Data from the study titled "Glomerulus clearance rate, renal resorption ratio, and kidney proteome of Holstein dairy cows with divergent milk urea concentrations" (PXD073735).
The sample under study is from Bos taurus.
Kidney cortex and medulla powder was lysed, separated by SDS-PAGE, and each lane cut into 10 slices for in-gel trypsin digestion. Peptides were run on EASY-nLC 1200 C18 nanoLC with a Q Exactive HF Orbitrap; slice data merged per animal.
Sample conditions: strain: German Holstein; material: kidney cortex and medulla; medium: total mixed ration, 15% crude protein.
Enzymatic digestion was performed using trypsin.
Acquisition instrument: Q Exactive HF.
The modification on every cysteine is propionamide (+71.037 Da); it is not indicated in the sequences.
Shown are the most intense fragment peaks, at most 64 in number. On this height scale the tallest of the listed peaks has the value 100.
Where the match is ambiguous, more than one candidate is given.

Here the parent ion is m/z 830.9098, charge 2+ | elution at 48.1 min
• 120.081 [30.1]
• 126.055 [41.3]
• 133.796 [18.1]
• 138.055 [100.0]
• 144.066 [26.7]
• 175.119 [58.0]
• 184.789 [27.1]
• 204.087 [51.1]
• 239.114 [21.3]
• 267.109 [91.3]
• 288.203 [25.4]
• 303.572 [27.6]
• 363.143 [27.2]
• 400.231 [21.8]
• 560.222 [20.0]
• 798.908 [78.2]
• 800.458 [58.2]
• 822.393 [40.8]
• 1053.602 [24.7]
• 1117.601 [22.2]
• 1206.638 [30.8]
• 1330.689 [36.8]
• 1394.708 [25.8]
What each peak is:
175.119  y1
288.203  y2
800.458  y7
1117.601  y10
1394.708  y12
267.109  b2
1053.602  y10-CH4SO
363.143  b3-H2O
239.114  a2
798.908  precursor-CH4SO++
822.393  precursor-NH3++
Candidate: HENYGLM[Oxidation]PLNSTLR - 90%
Modified residues: oxidation on M7; Calculated monoisotopic mass: 1659.8039 Da; Share of listed intensity explained: 52%; Cleavages seen: 5 of 13; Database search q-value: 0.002; Order not shown by the fragments: H1-E2, N3-Y4, G5-M7, P8-T12